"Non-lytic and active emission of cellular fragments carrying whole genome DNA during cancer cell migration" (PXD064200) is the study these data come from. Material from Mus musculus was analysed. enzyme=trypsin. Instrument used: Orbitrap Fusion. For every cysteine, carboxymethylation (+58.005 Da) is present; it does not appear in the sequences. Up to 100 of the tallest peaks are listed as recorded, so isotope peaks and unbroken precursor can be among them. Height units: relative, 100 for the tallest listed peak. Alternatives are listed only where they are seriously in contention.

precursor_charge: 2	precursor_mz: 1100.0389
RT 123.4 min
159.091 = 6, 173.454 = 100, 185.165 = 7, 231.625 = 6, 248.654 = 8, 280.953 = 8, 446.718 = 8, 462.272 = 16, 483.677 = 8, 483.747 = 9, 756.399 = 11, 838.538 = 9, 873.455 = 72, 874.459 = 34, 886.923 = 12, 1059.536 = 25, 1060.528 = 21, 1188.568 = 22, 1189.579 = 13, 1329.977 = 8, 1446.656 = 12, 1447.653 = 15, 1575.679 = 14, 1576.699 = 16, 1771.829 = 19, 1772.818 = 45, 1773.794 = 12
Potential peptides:
  IVGGTPVEEEEWPWQSSLR 90%
Precursor mass error: -0.5 ppm
Matched intensity: 47%
Bond coverage: 7 of 18
Protein match: Transmembrane protease serine 11E (Tmprss11e, Q5S248)
Protein positions: 192-210
Neutral mass: 2198.063 Da
Residues whose order the peaks leave open: I1-T5, P6-V7, P13-Q15, S16-R19
Interpreted peaks: y4 at 462.272, y7 at 873.455, y8 at 1059.536, y9 at 1188.568, y11 at 1446.656, y12 at 1575.679, y14 at 1771.829, a2 at 185.165, immonium W at 159.091, y7 M+1 at 874.459, y9 M+1 at 1189.579, y11 M+1 at 1447.653